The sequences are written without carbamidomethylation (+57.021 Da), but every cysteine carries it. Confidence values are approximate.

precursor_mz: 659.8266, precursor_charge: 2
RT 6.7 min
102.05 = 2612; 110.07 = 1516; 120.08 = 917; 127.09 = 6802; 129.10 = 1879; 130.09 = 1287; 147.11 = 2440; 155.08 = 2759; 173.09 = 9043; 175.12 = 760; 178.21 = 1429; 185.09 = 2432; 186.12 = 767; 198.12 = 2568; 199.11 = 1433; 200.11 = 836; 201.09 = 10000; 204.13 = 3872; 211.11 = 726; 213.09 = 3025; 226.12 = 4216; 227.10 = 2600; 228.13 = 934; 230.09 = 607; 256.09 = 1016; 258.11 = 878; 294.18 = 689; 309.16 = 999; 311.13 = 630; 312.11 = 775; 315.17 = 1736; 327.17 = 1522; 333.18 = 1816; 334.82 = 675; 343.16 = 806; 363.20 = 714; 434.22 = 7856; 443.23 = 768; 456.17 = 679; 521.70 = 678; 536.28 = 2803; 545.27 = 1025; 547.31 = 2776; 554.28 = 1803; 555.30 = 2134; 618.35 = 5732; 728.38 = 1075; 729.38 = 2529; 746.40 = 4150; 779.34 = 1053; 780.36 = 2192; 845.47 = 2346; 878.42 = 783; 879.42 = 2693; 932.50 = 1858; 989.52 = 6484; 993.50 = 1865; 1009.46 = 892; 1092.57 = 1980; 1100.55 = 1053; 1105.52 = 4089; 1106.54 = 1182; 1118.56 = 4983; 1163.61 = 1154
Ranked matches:
1. AEEGSVQAITEGK (prob. 99%)
Mods: none
Molecular formula: C54H91N15O23
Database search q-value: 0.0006
Fragment assignments: 201.09 b2, 173.09 a2, 434.22 y4, 989.52 y10, 618.35 y6, 1118.56 y11, 746.40 y7, 204.13 y2, 547.31 y5, 102.05 Imm-E, 729.38 y7-NH3, 147.11 y1, 845.47 y8, 129.10 y1-H2O, 932.50 y9, 333.18 y3, 315.17 y3-H2O, 130.09 y1-NH3, 728.38 y7-H2O, 1100.55 y11-H2O, 228.13 int(VQ), 312.11 b3-H2O, 186.12 y2-H2O, 456.17 b5-H2O

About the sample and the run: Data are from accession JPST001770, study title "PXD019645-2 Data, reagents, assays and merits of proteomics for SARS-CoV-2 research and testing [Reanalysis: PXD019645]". Proteins were proteolysed with trypsin. Spectrometer: Orbitrap Fusion Lumos.